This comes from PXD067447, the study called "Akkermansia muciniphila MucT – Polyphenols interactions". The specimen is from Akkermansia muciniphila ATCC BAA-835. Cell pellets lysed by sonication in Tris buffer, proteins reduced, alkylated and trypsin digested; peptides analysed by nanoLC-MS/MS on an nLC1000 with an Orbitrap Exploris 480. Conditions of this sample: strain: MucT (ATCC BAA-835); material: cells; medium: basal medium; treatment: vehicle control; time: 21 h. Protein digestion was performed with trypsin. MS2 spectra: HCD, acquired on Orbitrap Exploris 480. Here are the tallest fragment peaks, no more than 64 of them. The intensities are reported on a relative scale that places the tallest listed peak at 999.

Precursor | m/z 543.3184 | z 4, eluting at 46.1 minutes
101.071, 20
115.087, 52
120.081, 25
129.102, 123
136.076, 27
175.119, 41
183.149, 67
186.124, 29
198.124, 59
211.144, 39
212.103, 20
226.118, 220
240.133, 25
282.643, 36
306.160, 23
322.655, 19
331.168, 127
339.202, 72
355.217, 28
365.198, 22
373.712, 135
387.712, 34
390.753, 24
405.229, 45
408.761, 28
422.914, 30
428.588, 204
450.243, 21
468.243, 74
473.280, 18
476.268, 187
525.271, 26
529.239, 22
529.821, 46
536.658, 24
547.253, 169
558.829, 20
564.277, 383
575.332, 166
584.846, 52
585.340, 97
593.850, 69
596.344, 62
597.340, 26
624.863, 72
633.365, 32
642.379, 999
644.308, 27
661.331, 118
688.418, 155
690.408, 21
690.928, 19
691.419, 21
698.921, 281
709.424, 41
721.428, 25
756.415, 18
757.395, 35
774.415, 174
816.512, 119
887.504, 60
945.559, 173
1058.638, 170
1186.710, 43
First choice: GKTYNPLLPQIEKLVAVMR - 98%
Molecular formula: C99H168N26O26S; Monoisotopic mass: 2169.2344 Da; Cleavages seen: 15 of 18; Protein: Aldo/keto reductase (Amuc_1807, B2UN14); Residues whose order the peaks leave open: G1-K2, T3-N5
Fragment ions: 101.07 = imm(Q) | 136.08 = imm(Y) | 175.12 = y1 | 183.15 = int(PL-28) | 186.12 = b2 | 198.12 = int(PQ-28) | 211.14 = int(PL) | 212.10 = int(NP) | 226.12 = int(PQ) | 282.64 = b5^2 | 306.16 = y2 | 322.66 = b6-17^2 | 331.17 = b6^2 | 339.20 = int(LPQ) | 387.71 = b7^2 | 405.23 = y3 | 408.76 = y7^2 | 428.59 = y11^3 | 468.24 = int(PQIE) | 473.28 = y8^2 | 476.27 = y4 | 529.82 = y9^2 | 547.25 = b5-17 | 564.28 = b5 | 575.33 = y5 | 584.85 = y10-18^2 | 585.34 = y10-17^2 | 593.85 = y10^2 | 596.34 = int(PQIEK) | 633.37 = y11-18^2 | 642.38 = y11^2 | 644.31 = b6-17 | 661.33 = b6 | 688.42 = y6 | 690.41 = y12-17^2 | 698.92 = y12^2 | 709.42 = int(PQIEKL) | 756.42 = b7-18 | 757.40 = b7-17 | 774.42 = b7 | 816.51 = y7 | 887.50 = b8 | 945.56 = y8 | 1058.64 = y9 | 1186.71 = y10